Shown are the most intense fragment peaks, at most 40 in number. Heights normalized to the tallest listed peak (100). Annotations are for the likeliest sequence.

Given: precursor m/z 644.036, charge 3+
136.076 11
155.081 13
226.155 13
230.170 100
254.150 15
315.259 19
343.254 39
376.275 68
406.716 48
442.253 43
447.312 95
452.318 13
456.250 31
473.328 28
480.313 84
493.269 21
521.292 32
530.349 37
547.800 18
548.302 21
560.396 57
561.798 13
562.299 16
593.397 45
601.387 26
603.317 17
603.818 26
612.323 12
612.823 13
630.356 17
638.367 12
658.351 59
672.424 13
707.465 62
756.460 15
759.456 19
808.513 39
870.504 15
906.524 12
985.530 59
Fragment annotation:
376.275  y1
447.312  y2
560.396  y3
707.465  y4
808.513  y5
343.254  b1
480.313  b2
593.397  b3
756.460  b4
870.504  b5
985.530  b6
493.269  b6 2+
561.798  b7 2+
612.323  b8 2+
603.317  b8-H2O 2+
315.259  a1
452.318  a2
638.367  parent-NH3 3+
136.076  immonium Y
230.170  intact tag
562.299  b7 2+ M+1
612.823  b8 2+ M+1
Sequences that fit:
* (tmt)-LHIYNDHTFIAK(tmt) (99%)
Modified residues: a TMT 6/10/11-plex tag on the N-terminus and a TMT 6/10/11-plex tag on K12; Matched intensity: 64%; Order not shown by the fragments: none

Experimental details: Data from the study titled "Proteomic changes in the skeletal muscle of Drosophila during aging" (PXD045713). Sample species: Drosophila melanogaster. The sample: run type: fraction series; strain: w1118; material: thorax (skeletal muscle), male; mixed conditions: age 1 week and 8 weeks; fraction: 6. Enzyme used for proteolysis: trypsin. Data were collected with HCD fragmentation on Orbitrap Fusion.